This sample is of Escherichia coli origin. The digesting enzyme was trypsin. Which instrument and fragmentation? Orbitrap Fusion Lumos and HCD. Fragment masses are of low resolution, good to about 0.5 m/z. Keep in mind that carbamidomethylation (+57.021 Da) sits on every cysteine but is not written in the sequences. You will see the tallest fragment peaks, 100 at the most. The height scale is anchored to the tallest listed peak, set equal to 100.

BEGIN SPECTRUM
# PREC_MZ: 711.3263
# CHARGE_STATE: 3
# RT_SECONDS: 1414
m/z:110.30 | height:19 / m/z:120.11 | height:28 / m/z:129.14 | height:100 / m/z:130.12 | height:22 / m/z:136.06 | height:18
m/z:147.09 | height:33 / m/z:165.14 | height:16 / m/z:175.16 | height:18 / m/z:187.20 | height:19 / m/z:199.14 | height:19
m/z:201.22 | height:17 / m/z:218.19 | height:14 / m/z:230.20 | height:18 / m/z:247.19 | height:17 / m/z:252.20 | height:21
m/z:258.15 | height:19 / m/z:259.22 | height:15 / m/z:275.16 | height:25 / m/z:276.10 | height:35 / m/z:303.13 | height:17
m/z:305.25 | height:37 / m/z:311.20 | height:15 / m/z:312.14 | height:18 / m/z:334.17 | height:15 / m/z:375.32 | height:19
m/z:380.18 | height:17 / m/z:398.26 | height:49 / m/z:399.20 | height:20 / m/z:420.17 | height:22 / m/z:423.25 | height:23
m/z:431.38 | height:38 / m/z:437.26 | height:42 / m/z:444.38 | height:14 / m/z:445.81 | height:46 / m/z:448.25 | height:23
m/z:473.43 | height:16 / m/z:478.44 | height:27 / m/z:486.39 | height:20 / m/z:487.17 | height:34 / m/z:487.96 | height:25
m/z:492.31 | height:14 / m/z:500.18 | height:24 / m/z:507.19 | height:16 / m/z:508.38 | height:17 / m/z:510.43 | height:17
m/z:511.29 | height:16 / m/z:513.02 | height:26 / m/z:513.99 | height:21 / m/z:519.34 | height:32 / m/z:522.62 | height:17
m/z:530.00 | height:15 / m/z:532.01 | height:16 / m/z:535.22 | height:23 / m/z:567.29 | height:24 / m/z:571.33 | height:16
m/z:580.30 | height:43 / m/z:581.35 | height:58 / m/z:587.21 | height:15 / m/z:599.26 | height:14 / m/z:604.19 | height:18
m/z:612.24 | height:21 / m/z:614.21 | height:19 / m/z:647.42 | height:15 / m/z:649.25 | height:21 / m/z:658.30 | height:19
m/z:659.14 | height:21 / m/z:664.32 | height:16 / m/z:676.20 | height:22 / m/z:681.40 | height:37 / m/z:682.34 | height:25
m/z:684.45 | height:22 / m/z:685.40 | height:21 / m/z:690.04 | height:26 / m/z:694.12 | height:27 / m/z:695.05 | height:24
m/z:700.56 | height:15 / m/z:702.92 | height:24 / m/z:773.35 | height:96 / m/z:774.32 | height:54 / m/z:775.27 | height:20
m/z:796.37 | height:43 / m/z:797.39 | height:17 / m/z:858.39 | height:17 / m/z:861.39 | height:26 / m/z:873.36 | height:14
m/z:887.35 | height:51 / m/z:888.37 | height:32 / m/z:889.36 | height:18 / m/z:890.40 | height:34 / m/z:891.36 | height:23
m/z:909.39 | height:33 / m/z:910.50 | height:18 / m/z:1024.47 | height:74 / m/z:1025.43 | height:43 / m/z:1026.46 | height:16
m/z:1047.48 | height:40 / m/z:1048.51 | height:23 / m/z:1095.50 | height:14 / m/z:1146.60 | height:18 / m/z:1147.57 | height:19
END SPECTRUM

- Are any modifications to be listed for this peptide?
  Modified: yes (oxidation on M8).

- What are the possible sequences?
  KYRPETDM[Oxidation]ADLDNFDSAK
Conf.: high

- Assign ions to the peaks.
  120.11: immonium F; 129.14: y1-H2O; 136.06: immonium Y; 147.09: y1; 218.19: y2; 275.16: b2-NH3; 305.25: y3; 420.17: y4; 445.81: b7++; 448.25: b3; 513.02: y9++; 519.34: b8++; 567.29: y5; 612.24: b10++; 664.32: y6-NH3; 681.40: y6; 796.37: y7; 797.39: y7 M+1; 890.40: b7; 891.36: b7 M+1; 909.39: y8; 910.50: y8 M+1; 1024.47: y9; 1025.43: y9 M+1; 1095.50: y10

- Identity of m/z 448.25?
  m/z 448.25 is b3: the first 3 residues (KYR), charge 1+.